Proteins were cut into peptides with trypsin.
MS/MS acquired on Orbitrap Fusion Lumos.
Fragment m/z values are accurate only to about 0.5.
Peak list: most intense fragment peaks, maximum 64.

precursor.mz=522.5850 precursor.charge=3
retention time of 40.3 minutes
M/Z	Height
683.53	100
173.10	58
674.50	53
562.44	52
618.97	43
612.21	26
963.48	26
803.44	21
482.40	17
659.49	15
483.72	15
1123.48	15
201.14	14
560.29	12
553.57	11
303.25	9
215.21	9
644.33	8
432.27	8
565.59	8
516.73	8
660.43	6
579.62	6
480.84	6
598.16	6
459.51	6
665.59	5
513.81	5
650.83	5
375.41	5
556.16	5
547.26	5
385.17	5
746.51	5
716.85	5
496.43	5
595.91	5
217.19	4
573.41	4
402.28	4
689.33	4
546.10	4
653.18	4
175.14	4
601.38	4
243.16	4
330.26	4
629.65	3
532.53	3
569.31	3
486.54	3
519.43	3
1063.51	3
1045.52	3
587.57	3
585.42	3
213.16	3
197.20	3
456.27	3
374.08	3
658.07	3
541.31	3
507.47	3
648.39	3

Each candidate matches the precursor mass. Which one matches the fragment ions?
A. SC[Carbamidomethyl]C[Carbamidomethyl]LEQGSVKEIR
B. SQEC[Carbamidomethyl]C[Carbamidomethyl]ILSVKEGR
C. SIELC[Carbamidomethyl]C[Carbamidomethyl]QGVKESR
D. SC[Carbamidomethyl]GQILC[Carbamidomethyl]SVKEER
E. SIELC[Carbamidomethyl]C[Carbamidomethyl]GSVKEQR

Answer: E (SIELC[Carbamidomethyl]C[Carbamidomethyl]GSVKEQR). Counting the matched b and y ions gives 5 for A, 2 for B, 13 for C, 7 for D and 17 for E.

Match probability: 0.99
Matched peaks: a2 = 173.10, y1 = 175.14, b2 = 201.14, y2 = 303.25, y3 = 432.27, y8++ = 482.40, y9-H2O++ or y9-NH3++ = 553.57, y4 = 560.29, y9++ = 562.44, y10++ = 618.97, y5 = 659.49, y5 M+1 = 660.43, y11-H2O++ = 674.50, y11++ = 683.53, y6 = 746.51, y7 = 803.44, y8 = 963.48, y9 = 1123.48